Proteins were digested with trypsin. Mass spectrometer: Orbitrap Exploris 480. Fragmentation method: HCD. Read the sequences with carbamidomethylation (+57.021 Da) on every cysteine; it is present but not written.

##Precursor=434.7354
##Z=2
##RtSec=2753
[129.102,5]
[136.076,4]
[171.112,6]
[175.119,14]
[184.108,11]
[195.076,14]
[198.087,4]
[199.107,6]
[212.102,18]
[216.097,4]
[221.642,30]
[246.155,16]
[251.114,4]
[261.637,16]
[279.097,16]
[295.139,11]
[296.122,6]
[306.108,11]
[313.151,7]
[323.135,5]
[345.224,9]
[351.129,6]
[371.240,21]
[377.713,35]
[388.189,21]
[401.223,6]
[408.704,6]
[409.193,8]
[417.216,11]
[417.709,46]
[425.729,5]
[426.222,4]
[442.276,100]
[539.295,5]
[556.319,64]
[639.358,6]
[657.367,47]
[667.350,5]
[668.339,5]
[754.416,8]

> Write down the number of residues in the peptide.
Length: 8 residues.

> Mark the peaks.
- 175.12: y1+ +R
- 246.16: y2+ +A
- 345.22: y3+ +V
- 442.28: y4+ +P
- 221.64: y4++
- 556.32: y5+ +N
- 657.37: y6+ +T
- 754.42: y7+ +P
- 377.71: y7++
- 212.10: b2+ +NP
- 313.15: b3+ +T
- 539.30: y5-NH3+
- 639.36: y6-H2O+
- 195.08: b2-NH3+
- 295.14: b3-H2O+
- 296.12: b3-NH3+
- 184.11: a2+
- 425.73: parent-H2O++
- 426.22: parent-NH3++
- 171.11: internal VA
- 198.09: internal TN-H2O
- 199.11: internal PT
- 216.10: internal TN

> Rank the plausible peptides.
NPTNPVAR
Estimated confidence: 99%
Close rivals: n/a

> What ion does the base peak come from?
mz=442.276; ion=y4+; description=the last 4 residues (PVAR), charge 1+